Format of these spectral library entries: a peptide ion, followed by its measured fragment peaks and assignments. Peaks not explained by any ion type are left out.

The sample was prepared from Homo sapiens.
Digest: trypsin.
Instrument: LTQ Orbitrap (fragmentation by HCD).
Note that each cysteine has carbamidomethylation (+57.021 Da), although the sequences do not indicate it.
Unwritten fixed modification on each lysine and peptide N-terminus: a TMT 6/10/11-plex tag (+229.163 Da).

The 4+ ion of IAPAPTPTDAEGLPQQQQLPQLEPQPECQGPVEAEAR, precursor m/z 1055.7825
175.119 7 y1
187.071 7 int DA
198.124 17 int PQ-CO
199.108 9 int PT
226.118 95 int PQ
227.103 11 int EP
230.170 7 whole tag
246.156 17 y2
257.124 11 int QQ
296.124 8 int PTD-H2O
314.135 16 int PTD
339.202 23 int LPQ
343.254 16 b1
354.177 27 int PQQ
385.171 10 int PTDA
387.132 7 int PEC
414.291 40 b2
446.235 19 y4
468.245 36 int PQLE
482.235 24 int PQQQ
512.235 8 int PTPTD
514.213 13 int PTDAE
515.187 7 int QPEC
554.384 8 a4
571.234 17 int PTDAEG
575.279 16 y5
582.380 77 b4
610.294 30 int PQQQQ
671.805 52 y12 2+
693.355 8 int PQLEPQ
723.378 40 int PQQQQL
752.485 8 a6
762.471 11 b6-H2O
771.398 20 y7
780.481 100 b6
784.360 18 y14 2+
784.862 20 y14 2+ 13C
828.420 35 y8
956.478 11 y9
978.582 7 b8
1017.976 6 y18 2+
1093.609 22 b9
1116.507 20 y10
1164.640 7 b10
1293.682 11 b11
1342.602 61 y12
1350.706 23 b12
1435.802 9 a13
1463.792 35 b13
1567.712 35 y14
Confidence: 0.99

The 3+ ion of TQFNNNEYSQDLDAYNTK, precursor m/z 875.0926
136.075 42 Imm-Y
230.170 42 whole tag
300.154 22 int LDA
376.275 100 y1
459.275 18 b2
477.322 45 y2
573.351 13 y3-H2O
591.365 83 y3
720.388 15 b4
754.426 61 y4
825.460 51 y5
940.489 41 y6
1077.513 61 b7
1223.555 14 b8-NH3
1240.575 16 b8
Confidence: 0.99

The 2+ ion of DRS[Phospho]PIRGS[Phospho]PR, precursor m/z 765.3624
112.087 3 Imm-R-NH3
175.119 5 y1
230.170 3 whole tag
254.161 3 y2-H2O
272.171 28 y2
345.197 8 b1
398.214 5 y4-H3PO4
501.297 5 b2
544.281 11 y9-H3PO4 2+
570.319 11 b3-H3PO4
716.370 100 p-H3PO4 2+
756.843 2 p-NH3 2+
862.423 3 y7
931.448 3 y8-H3PO4
1160.572 6 b8-H3PO4
Confidence: 0.99